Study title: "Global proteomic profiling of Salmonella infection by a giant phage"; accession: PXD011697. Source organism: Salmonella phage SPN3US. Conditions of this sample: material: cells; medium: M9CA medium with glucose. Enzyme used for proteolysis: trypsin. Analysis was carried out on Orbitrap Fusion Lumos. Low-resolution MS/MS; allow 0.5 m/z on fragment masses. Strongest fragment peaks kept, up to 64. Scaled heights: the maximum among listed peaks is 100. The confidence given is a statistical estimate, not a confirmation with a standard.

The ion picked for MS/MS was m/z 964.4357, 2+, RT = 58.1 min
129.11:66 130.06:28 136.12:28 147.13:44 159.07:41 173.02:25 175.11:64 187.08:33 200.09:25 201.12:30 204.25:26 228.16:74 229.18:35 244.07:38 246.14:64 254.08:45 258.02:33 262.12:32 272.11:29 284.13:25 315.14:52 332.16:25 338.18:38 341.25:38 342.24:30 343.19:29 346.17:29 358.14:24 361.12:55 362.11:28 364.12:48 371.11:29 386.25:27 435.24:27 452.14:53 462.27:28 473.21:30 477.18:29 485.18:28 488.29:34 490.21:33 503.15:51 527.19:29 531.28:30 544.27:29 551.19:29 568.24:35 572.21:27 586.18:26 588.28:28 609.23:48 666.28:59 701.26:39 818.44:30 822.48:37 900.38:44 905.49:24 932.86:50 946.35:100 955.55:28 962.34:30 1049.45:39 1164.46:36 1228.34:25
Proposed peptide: AGEGAWQDSGM(ox)GVTLNYR
Probability correct: 99%
Modified residues: oxidation on M11
Elemental formula: C81H122N24O29S
Matched intensity: 29%
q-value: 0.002
Observed mass: 1926.857 Da
Specificity: one end was not made by the enzyme
Order taken from the database: A1-G2, Q7-M11, G12-V13, T14-L15
Explained peaks: b2 (129.11), Y immonium (136.12), W immonium (159.07), y1 (175.11), b3 (258.02), b4 (315.14), y2 (338.18), a5 (358.14), b5 (386.25), y3-NH3 (435.24), y3 (452.14), a6 (544.27), b6 (572.21), y5 (666.28), y7 (822.48), y16^2 (900.38), prec-H2O^2 (955.55)